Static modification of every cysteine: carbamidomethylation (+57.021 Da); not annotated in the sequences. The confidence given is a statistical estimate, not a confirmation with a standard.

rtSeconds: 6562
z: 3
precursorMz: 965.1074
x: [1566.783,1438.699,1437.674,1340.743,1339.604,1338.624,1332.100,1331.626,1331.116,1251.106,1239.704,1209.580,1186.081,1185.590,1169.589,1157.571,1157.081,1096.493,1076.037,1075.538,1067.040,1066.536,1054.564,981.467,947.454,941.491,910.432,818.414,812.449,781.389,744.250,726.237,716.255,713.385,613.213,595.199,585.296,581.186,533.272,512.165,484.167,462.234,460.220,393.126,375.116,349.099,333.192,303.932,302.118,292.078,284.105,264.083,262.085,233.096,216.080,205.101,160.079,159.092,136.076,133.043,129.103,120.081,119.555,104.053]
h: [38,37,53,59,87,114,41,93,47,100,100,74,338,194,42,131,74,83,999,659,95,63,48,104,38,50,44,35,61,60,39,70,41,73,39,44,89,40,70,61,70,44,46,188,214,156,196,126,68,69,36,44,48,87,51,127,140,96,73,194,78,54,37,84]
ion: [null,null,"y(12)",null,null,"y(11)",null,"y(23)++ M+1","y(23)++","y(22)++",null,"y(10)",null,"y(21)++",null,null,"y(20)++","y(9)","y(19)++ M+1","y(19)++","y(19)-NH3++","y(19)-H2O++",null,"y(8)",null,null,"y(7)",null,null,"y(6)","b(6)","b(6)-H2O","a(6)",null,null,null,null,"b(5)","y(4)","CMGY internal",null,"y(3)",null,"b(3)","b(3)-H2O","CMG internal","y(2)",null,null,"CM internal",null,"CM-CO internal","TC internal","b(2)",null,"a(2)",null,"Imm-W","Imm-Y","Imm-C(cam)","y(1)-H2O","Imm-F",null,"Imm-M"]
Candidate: MTCMGYPGTTLDKVELDAETFAEWK (confidence 99%)
PTMs: only the fixed ones
Elemental formula: C127H193N29O42S3
Calculated mass: 2892.3020 Da
Cleavages seen: 15 of 24
Source protein: Alpha-N-acetylgalactosaminidase (Naga, Q9QWR8)
Residues: 125-149
Taxon: Mus musculus

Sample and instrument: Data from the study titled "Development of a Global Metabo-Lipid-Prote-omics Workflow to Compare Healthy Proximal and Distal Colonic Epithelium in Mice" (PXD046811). This sample is of Mus musculus origin. The proteins underwent trypsin digestion. Instrument and fragmentation method: Q Exactive HF-X, HCD.